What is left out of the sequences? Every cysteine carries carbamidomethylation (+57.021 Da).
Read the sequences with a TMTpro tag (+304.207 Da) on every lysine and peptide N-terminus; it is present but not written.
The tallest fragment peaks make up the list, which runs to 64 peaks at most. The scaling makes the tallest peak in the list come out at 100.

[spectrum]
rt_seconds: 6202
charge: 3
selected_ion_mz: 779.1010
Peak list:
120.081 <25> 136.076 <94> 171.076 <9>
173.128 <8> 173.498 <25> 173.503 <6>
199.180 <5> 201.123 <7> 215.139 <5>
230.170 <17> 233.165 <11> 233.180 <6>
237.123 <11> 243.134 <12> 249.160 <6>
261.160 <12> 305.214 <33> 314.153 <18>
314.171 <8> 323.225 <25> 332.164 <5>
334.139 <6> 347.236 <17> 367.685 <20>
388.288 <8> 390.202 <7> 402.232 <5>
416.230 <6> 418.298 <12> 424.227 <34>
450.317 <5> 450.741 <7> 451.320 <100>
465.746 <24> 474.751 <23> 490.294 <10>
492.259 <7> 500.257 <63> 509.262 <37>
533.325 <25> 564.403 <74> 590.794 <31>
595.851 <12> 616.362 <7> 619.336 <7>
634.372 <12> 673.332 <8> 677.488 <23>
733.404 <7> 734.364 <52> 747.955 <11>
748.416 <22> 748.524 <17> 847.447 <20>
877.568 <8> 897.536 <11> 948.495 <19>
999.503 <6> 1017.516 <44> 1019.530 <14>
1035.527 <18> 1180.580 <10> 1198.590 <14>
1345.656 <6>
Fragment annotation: {"451.320": "y1 +K", "564.403": "y2 +L", "677.488": "y3 +L", "748.524": "y4 +A", "877.568": "y5 +E", "490.294": "b2 +GQ", "619.336": "b3 +E", "734.364": "b4 +D", "847.447": "b5 +L", "948.495": "b6 +T", "1035.527": "b7 +S", "1198.590": "b8 +Y", "1345.656": "b9 +F", "1017.516": "b7-H2O", "1180.580": "b8-H2O", "215.139": "int. LT", "233.165": "int. FL-CO", "243.134": "int. LE", "261.160": "int. FL", "314.171": "int. LEA", "390.202": "int. FLE", "120.081": "F immonium", "136.076": "Y immonium", "305.214": "whole tag"}
Best candidate: GQEDLTSYFLEALLK, 0.90
Modified residues: only the fixed ones; Formula: C95[13C]14H173N19[15N]4O32; Mass error: -6.7 ppm; Share of listed intensity explained: 52%; Measured neutral mass: 2334.281 Da

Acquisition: The biological material was derived from Rattus norvegicus. enzyme=trypsin. Instrument: Orbitrap Fusion (fragmentation by HCD).